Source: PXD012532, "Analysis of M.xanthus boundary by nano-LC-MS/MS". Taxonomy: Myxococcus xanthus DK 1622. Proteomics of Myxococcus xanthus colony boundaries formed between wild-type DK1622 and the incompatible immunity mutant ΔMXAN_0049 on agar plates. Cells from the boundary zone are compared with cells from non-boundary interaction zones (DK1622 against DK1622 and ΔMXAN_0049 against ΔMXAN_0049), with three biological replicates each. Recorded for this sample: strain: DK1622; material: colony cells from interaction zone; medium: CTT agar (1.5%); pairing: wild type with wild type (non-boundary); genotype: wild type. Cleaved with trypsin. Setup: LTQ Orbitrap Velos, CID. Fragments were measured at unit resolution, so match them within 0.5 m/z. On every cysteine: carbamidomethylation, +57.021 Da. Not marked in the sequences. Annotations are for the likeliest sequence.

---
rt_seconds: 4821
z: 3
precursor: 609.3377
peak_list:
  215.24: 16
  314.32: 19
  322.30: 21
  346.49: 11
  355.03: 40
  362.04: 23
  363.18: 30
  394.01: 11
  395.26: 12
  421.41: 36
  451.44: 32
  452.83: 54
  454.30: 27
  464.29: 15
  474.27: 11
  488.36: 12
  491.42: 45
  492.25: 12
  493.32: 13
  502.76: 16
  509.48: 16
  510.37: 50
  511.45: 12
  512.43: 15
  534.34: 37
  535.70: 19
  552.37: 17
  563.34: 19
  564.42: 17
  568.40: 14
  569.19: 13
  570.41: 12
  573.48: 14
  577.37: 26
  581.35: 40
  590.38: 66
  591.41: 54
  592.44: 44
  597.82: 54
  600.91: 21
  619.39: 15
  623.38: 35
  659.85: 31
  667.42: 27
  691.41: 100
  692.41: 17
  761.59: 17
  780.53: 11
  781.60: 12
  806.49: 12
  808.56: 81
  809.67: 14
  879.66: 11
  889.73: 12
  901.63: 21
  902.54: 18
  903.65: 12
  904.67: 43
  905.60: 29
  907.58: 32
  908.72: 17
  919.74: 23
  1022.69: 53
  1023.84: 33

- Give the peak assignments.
  491.42  y(4)+
590.38  y(5)+
691.41  y(6)+
346.49  y(6)++
395.26  b(4)+
808.56  b(8)+
907.58  b(9)+
454.30  b(9)++
1022.69  b(10)+
568.40  b(11)++
474.27  y(4)-NH3+
667.42  a(7)+
492.25  y(4)+ isotope
692.41  y(6)+ isotope
809.67  b(8)+ isotope
908.72  b(9)+ isotope
1023.84  b(10)+ isotope

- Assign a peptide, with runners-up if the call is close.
  VPTPNVSLVDLTVNTEK 99%

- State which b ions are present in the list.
  b4, b8, b9, b10 and b11.

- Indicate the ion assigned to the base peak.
  The ion at m/z 691.41 is y(6)+, corresponding to the last 6 residues (TVNTEK), charge 1+.

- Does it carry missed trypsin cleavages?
  No.